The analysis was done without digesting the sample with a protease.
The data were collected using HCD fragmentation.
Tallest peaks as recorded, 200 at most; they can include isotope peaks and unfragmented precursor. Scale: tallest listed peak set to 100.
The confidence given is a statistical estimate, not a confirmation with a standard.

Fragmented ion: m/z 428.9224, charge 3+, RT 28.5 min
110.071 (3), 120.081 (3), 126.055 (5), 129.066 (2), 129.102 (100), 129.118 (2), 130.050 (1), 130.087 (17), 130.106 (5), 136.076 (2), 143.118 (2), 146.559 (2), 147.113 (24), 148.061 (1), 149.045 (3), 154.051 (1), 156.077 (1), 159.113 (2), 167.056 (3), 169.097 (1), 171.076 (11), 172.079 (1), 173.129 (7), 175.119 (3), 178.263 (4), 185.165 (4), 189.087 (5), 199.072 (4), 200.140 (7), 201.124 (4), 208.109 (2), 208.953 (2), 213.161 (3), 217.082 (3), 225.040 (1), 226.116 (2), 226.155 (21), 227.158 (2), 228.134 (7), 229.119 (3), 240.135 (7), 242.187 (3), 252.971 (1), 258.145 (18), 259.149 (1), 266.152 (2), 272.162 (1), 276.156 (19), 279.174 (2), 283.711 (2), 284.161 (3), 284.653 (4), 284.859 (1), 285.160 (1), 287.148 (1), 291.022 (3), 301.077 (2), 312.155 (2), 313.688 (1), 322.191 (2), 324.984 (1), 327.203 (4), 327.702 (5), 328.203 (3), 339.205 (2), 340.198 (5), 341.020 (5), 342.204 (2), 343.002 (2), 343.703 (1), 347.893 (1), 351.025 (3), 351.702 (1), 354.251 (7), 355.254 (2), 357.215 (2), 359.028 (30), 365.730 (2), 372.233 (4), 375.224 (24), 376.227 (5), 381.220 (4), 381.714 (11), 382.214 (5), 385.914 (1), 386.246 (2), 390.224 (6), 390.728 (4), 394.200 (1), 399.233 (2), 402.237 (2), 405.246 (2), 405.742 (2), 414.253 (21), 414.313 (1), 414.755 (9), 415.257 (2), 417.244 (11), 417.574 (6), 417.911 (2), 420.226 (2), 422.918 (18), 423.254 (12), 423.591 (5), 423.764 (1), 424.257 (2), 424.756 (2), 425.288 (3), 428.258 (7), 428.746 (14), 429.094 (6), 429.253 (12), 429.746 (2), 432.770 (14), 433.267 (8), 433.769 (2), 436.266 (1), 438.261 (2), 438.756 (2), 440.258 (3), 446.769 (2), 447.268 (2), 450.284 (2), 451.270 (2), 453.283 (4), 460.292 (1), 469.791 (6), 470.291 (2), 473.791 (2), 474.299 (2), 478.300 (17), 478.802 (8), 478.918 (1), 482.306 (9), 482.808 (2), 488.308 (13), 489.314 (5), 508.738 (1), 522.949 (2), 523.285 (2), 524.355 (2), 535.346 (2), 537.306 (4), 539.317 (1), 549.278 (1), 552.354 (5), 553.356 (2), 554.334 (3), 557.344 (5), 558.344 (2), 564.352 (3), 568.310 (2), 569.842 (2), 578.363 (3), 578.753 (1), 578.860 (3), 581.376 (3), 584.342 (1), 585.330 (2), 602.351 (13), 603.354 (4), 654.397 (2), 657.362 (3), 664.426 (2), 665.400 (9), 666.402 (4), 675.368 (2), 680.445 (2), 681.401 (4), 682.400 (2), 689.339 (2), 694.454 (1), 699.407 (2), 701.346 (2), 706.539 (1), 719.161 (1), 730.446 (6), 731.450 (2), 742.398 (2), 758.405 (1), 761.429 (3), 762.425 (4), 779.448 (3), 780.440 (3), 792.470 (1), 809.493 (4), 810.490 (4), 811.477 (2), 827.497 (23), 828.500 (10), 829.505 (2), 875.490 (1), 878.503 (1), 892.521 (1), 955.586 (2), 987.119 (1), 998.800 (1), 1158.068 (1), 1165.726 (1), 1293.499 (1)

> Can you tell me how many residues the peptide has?
Residues: 11.

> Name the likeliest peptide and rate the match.
ESIKPKNIVEK
Estimated probability: 0.99
Close rivals: none

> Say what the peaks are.
y1-H2O: 129.102
y1-NH3: 130.087
y1: 147.113
internal SI-CO: 173.129
internal IV-CO: 185.165
a2: 189.087
b2-H2O: 199.072
internal NI-CO: 200.140
internal SI: 201.124
internal IV: 213.161
b2: 217.082
internal KP: 226.155
internal KP M+1: 227.158
internal NI: 228.134
internal VE: 229.119
internal IK: 242.187
y2-H2O: 258.145
y2-H2O M+1: 259.149
y2: 276.156
b3-H2O: 312.155
internal NIV: 327.203
internal PKN: 340.198
b6²⁺: 342.204
internal KPK: 354.251
internal KPK M+1: 355.254
y3-H2O: 357.215
y6²⁺: 365.730
y3: 375.224
y3 M+1: 376.227
b7-H2O²⁺: 390.224
b7-H2O²⁺ M+1: 390.728
b7²⁺: 399.233
y7-H2O²⁺: 405.246
y7-NH3²⁺: 405.742
y7²⁺: 414.253
y7²⁺ M+1: 414.755
y7²⁺ M+2: 415.257
precursor-H2O³⁺: 422.918
precursor-H2O³⁺ M+1: 423.254
precursor-H2O³⁺ M+2: 423.591
b8-H2O²⁺: 446.769
b8-H2O²⁺ M+1: 447.268
internal PKNI: 453.283
y8-NH3²⁺: 469.791
y8-NH3²⁺ M+1: 470.291
y8²⁺: 478.300
y8²⁺ M+1: 478.802
y4: 488.308
y4 M+1: 489.314
b5-H2O: 537.306
internal PKNIV: 552.354
internal PKNIV M+1: 553.356
y10-NH3²⁺: 569.842
y10²⁺: 578.363
y10²⁺ M+1: 578.860
y5-H2O: 584.342
y5-NH3: 585.330
y5: 602.351
y5 M+1: 603.354
b6-H2O: 665.400
b6-H2O M+1: 666.402
y6: 730.446
y6 M+1: 731.450
b7-H2O: 779.448
y7-H2O: 809.493
y7-H2O M+1: 810.490
y7: 827.497
y7 M+1: 828.500
y7 M+2: 829.505
b8-H2O: 892.521
y8: 955.586

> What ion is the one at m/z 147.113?
The peak at m/z 147.113 comes from y1, that is, the last residue (K), charge 1+.

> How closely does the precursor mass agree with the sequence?
That is an error of +0.4 ppm, since the calculated m/z is 428.9222.

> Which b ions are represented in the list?
b2, b6 and b7.